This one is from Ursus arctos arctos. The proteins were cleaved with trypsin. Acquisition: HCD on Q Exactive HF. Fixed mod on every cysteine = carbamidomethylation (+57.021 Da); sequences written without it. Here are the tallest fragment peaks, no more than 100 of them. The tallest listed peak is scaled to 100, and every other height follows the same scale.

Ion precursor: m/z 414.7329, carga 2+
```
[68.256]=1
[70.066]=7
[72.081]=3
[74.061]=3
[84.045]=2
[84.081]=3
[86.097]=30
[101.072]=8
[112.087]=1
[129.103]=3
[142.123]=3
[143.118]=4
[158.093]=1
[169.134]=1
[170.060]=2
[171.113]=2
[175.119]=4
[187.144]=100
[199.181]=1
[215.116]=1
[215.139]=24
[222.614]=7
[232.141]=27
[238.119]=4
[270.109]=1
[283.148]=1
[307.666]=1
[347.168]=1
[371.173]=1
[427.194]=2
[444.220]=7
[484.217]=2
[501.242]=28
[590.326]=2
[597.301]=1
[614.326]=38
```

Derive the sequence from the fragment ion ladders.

The precursor has m/z 414.7329 and charge 2+, which gives a neutral mass of 827.451 Da.

y series, read from the C-terminus, starting from water plus a proton (19.018):
y1 175.119: +156.101 = R
y2 232.141: +57.022 = G
y3 347.168: +115.027 = D
y4 444.220: +97.052 = P
y5 501.242: +57.022 = G
y6 614.326: +113.084 = L/I
Subtract the last y ion from the whole peptide (MH+): 214.13 = a gap that may be L/I + T (this step gives no order)

These singly charged ions give only part of the sequence: [gap 214.13]LGPDGR. Read L as L or I.

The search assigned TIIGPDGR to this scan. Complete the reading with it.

- TI: calculated 214.132, observed 214.13
The whole peptide comes to 827.450 Da, against 827.451 measured.

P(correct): 99%
Explained peaks: 187.144 [a2] | 614.326 [y6] | 86.097 [Imm-L/I] | 501.242 [y5] | 232.141 [y2] | 215.139 [b2] | 70.066 [Imm-P] | 444.220 [y4] | 222.614 [y4^2] | 175.119 [y1] | 143.118 [internal IG-CO] | 74.061 [a1] | 484.217 [y5-NH3] | 171.113 [internal IG] | 427.194 [y4-NH3] | 597.301 [y6-NH3] | 270.109 [internal GPD] | 112.087 [Imm-R-NH3] | 347.168 [y3] | 158.093 [y1-NH3] | 215.116 [y2-NH3] | 307.666 [y6^2]